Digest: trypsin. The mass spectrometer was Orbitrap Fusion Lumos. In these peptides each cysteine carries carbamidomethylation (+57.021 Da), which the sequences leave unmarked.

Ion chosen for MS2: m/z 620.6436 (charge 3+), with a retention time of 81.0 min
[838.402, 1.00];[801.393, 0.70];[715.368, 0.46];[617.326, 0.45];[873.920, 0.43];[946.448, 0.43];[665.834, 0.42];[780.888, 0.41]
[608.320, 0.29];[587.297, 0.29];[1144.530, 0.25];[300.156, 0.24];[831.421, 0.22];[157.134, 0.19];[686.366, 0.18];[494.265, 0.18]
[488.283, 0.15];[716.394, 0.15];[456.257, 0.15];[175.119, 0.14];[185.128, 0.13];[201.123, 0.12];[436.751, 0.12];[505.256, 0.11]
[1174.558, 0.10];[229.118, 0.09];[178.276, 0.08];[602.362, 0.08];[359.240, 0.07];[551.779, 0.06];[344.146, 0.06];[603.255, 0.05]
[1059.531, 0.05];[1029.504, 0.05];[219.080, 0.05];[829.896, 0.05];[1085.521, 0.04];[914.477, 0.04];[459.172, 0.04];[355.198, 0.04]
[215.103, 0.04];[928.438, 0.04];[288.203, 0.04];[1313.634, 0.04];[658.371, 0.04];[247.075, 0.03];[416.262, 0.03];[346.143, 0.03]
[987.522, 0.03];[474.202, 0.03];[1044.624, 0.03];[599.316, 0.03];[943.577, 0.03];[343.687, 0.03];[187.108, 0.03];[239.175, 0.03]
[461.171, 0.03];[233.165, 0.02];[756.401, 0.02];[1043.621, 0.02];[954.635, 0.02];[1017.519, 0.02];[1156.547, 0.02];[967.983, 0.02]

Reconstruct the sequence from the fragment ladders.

The precursor has m/z 620.6436 and charge 3+, which gives a neutral mass of 1858.909 Da.

The y ions, taken from the C-terminus, build up from water plus a proton (19.018):
y1 175.119: +156.101 = R
y2 288.203: +113.084 = L/I
y3 359.240: +71.037 = A
y4 488.283: +129.043 = E
y5 617.326: +129.043 = E
y6 716.394: +99.068 = V
y7 831.421: +115.027 = D
y8 946.448: +115.027 = D
y9 1059.531: +113.083 = L/I
y10 1174.558: +115.027 = D
Delta (MH+ - last y): 685.36 = a gap, not read here

b ladder, read from the N-terminal end, beginning with a proton (1.007):
b(n) 456.257: +455.250 = a gap, not read here
b(n) 587.297: +131.040 = M
b(n) 686.366: +99.069 = V
b(n) 801.393: +115.027 = D
b(n) 914.477: +113.084 = L/I
b(n) 1029.504: +115.027 = D
b(n) 1144.530: +115.026 = D

Reading, N- to C-terminus: [gap 455.250]MVDLDDVEEALR (unresolved stretches are given as masses). L is written for L/I.

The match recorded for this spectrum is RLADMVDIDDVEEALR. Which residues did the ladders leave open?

455.250 Da is RLAD, whose residues add up to 455.249.
Its calculated mass is 1858.909 Da, and the precursor gives 1858.909.

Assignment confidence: 99%
Peaks accounted for: 175.119 y1 | 288.203 y2 | 359.240 y3 | 488.283 y4 | 617.326 y5 | 716.394 y6 | 831.421 y7 | 946.448 y8 | 1059.531 y9 | 1174.558 y10 | 456.257 b4 | 587.297 b5 | 686.366 b6 | 343.687 b6(2+) | 801.393 b7 | 914.477 b8 | 1029.504 b9 | 1144.530 b10 | 599.316 y5-18 | 928.438 y8-18 | 1156.547 y10-18 | 658.371 a6 | 157.134 internal LA-28 | 185.128 internal LA | 187.108 internal VD-28 | 201.123 internal DI-28 | 215.103 internal VD | 219.080 internal DM-28 | 229.118 internal DI | 247.075 internal DM | 300.156 internal LAD | 344.146 internal DID | 346.143 internal DMV | 459.172 internal DIDD | 461.171 internal DMVD